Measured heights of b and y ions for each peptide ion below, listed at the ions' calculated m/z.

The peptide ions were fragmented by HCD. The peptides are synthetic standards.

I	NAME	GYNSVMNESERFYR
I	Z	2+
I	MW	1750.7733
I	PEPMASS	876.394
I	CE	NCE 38
m/z;intensidade;atribuição
175.119;100;y1
221.092;85;b2
335.135;44;b3
338.182;18;y2
422.167;31;b4
485.251;44;y3
550.760;12;y8^2
616.280;11;y9^2
641.352;16;y4
709.330;19;y11^2
766.352;18;y12^2
857.426;19;y6

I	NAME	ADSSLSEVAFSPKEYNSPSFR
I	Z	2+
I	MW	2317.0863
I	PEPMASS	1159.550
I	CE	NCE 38
m/z;intensidade;atribuição
175.119;17;y1
187.071;19;b2
274.103;12;b3
322.187;7;y2
361.135;6;b4
474.219;11;b5
506.272;31;y4
561.251;6;b6
593.304;24;y5
612.804;10;y10^2
656.320;3;y11^2
707.347;18;y6
789.362;4;b8
806.380;4;b15^2
814.907;5;y14^2
870.410;52;y7
999.453;23;y8
1127.548;12;y9
1224.601;100;y10
1311.633;71;y11
1458.701;48;y12
1529.738;72;y13
1628.807;25;y14
1757.849;11;y15
1844.881;14;y16

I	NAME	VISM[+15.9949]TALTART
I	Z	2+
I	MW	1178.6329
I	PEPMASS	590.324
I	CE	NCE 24
m/z;intensidade;atribuição
120.066;1;y1
213.160;58;b2
276.167;8;y2
300.192;10;b3
347.204;12;y3
440.731;5;y8^2
447.227;5;b4
448.251;31;y4
484.247;72;y9^2
530.795;17;b10^2
540.790;14;y10^2
548.275;5;b5
561.336;31;y5
619.312;6;b6
632.373;25;y6
732.396;4;b7
733.420;36;y7
833.444;1;b8
880.456;10;y8
904.481;4;b9
967.488;100;y9
1080.572;3;y10

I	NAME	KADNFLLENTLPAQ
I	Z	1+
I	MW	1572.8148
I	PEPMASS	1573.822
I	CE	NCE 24
m/z;intensidade;atribuição
315.166;2;y3
689.362;3;b6
802.446;7;b7
931.488;12;b8
1045.531;5;b9
1146.579;12;b10
1259.663;100;y11
1356.716;2;b12
1427.753;13;b13